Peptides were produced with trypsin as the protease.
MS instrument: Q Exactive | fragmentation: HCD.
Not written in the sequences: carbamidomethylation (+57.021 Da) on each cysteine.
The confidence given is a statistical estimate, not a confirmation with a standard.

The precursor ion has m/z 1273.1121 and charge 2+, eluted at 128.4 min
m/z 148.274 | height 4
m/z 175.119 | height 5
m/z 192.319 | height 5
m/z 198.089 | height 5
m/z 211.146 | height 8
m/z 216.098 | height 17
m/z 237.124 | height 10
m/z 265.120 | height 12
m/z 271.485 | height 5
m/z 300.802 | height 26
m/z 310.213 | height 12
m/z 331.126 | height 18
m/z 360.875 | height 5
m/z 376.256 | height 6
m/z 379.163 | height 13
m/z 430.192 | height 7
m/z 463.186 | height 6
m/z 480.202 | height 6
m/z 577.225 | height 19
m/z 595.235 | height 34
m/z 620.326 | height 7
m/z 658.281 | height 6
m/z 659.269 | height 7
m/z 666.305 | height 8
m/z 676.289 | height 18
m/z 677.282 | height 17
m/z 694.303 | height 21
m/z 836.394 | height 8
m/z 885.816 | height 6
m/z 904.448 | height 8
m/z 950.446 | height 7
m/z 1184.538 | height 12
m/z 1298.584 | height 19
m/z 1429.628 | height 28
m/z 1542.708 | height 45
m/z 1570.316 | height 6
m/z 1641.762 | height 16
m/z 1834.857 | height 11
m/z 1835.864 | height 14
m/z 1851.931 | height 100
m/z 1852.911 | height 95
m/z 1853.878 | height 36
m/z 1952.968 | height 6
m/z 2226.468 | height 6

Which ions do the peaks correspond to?
376.26 is y3, 620.33 is y5, 836.39 is y7, 950.45 is y8, 1184.54 is y10, 1298.58 is y11, 1429.63 is y12, 1542.71 is y13, 1641.76 is y14, 1851.93 is y16, 265.12 is b2, 379.16 is b3, 480.20 is b4, 595.24 is b5, 694.30 is b6, 904.45 is b8, 1834.86 is y16-NH3, 463.19 is b4-NH3, 577.23 is b5-H2O, 676.29 is b6-H2O, 677.28 is b6-NH3, 237.12 is a2, 666.31 is a6, 198.09 is NT-H2O internal, 211.15 is PL internal, 216.10 is NT internal, 310.21 is VPL internal, 331.13 is NTD internal, 430.19 is NTDV internal, 1835.86 is y16-NH3+i

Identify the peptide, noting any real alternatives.
TYNTDVPLVLMNSFNTDEDTKK
Estimated confidence: confident, 99%

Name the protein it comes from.
UTP--glucose-1-phosphate uridylyltransferase (Ugp2, A0A9K3Y8H8), residues 152 to 173.